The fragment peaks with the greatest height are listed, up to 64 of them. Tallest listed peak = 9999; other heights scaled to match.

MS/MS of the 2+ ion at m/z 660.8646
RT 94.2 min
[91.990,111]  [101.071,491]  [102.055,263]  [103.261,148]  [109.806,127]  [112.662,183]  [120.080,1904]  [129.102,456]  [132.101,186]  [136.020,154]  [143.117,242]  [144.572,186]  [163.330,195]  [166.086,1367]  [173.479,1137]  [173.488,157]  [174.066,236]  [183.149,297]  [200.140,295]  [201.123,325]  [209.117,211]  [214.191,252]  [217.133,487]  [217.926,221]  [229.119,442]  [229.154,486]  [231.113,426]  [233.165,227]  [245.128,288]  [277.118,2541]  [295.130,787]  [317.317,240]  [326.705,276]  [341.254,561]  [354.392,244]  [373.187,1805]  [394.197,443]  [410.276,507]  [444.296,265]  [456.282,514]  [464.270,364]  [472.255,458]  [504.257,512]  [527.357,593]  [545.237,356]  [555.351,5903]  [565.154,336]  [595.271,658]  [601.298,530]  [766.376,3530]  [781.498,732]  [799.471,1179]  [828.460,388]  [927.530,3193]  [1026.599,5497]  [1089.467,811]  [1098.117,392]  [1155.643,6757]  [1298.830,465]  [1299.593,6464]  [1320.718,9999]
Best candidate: KLVDVPFQVEF (99%)
Precursor mass error: +1.6 ppm
Intensity explained: 74%
Bond coverage: 8 of 10
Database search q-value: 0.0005
Protein match: Amyloid beta precursor protein binding family B member 1 (APBB1, O00213)
Organism: Homo sapiens
Ions assigned: 166.086 -> y_1, 295.130 -> y_2, 394.197 -> y_3, 766.376 -> y_6, 341.254 -> b_3, 456.282 -> b_4, 555.351 -> b_5, 326.705 -> b_6^2, 799.471 -> b_7, 927.530 -> b_8, 464.270 -> b_8^2, 1026.599 -> b_9, 1155.643 -> b_10, 277.118 -> y_2-H2O, 214.191 -> a_2, 527.357 -> a_5, 1320.718 -> precursor, 201.123 -> VE-CO internal, 217.133 -> PF-CO internal, 229.119 -> VE internal, 245.128 -> PF internal, 373.187 -> PFQ internal, 472.255 -> VPFQ internal, 601.298 -> PFQVE internal, 101.071 -> immonium Q, 102.055 -> immonium E, 120.080 -> immonium F

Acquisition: Biological source: Homo sapiens. No protease was added before measurement. Which instrument? Orbitrap Fusion.